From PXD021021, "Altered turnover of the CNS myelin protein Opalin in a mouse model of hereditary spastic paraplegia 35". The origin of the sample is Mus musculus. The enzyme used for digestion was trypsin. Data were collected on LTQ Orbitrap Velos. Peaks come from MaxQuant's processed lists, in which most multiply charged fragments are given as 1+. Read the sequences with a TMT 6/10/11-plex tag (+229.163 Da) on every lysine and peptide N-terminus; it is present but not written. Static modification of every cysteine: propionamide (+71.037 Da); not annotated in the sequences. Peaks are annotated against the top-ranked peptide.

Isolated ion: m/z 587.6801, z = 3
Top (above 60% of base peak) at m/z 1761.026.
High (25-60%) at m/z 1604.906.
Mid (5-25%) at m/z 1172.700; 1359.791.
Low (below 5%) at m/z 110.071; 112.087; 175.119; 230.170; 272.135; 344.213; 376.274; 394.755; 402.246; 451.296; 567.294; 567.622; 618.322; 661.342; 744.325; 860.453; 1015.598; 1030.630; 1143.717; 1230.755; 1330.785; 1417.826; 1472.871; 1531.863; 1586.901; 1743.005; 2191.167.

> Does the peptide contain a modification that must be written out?
No modification to report.

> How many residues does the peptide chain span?
A total of 11 residues.

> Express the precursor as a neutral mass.
The m/z less the proton mass (1.00728), all multiplied by 3, is 1760.018 Da.

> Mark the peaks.
175.119 = y(1) +R, 402.246 = y(3) +LN, 618.322 = y(5) +SE, 860.453 = y(7) +EI, 1330.785 = y(9) +KI, 1417.826 = y(10) +S, 344.213 = b(1) +N, 394.755 = b(3)^2+ +SK, 451.296 = b(4)^2+ +I, 1030.630 = b(5) +E, 1143.717 = b(6) +I, 1230.755 = b(7) +S, 1359.791 = b(8) +E, 1472.871 = b(9) +L, 1586.901 = b(10) +N, 272.135 = y(2)-17, 1761.026 = prec, 112.087 = immonium R-17, 230.170 = cleaved tag

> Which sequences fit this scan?
NSKIEISELNR
Estimated confidence: firm

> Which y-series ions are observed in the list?
y1, y3, y5, y7, y9 and y10.

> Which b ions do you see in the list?
b1, b3, b4, b5, b6, b7, b8, b9 and b10.

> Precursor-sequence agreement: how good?
By calculation the m/z is 587.6805, which means an error of -0.7 ppm.

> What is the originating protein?
Keratin, type II cytoskeletal 1 (KRT1, P04264, Homo sapiens), residues 393 to 403.